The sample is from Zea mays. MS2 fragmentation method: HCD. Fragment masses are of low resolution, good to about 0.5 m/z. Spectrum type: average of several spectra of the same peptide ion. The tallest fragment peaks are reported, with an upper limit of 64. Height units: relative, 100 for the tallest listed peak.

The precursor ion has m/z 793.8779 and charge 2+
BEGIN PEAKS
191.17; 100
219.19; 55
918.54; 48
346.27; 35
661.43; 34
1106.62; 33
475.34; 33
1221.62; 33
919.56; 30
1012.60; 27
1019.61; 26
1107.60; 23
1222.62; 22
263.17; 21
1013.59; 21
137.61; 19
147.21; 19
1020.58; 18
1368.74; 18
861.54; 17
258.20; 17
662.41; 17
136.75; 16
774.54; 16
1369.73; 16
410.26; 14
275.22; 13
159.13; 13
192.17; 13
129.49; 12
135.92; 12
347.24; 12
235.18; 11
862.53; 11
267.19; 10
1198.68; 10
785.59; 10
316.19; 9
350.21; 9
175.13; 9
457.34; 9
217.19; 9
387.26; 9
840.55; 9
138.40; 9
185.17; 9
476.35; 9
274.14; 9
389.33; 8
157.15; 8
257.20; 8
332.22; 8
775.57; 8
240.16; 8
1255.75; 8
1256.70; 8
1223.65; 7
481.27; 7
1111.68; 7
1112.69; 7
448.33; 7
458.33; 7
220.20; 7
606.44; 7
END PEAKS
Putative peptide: AFFDSTGSLWEAQK
Chance of being right: 0.99
Mods: none
Calculated monoisotopic mass: 1585.7413 Da
Residues the ladder does not order: A1-F2
Annotation:
191.17  a2
219.19  b2
918.54  y8
346.27  y3
661.43  y5
1106.62  y10
475.34  y4
1221.62  y11
919.56  y8 isotope
1019.61  y9
1107.60  y10 isotope
1222.62  y11 isotope
147.21  y1
1020.58  y9 isotope
1368.74  y12
861.54  y7
258.20  y2-NH3
662.41  y5 isotope
774.54  y6
1369.73  y12 isotope
275.22  y2
159.13  Imm-W
862.53  y7 isotope
457.34  y4-H2O
476.35  y4 isotope
257.20  y2-H2O
775.57  y6 isotope
481.27  b4